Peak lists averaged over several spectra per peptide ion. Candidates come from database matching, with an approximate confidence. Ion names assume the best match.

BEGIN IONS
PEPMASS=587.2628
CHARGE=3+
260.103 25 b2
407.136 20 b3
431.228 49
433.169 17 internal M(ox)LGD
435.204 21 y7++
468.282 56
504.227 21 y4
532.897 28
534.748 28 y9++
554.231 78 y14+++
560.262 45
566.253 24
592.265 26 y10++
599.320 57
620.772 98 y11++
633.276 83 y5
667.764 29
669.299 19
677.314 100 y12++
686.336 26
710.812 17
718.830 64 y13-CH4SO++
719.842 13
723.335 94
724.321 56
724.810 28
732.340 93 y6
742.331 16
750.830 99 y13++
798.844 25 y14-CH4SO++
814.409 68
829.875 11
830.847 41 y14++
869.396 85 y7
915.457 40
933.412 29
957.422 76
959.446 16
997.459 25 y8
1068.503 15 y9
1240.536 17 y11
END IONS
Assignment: VC(cam)M(ox)LGDAQHVEEAER
Conf.: very high
Modified residues: carbamidomethylation on C2 and oxidation on M3
Elemental formula: C70H114N22O27S2
Explained intensity: 55%

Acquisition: Sample source (organism): Zea mays. Fragmentation type: CID.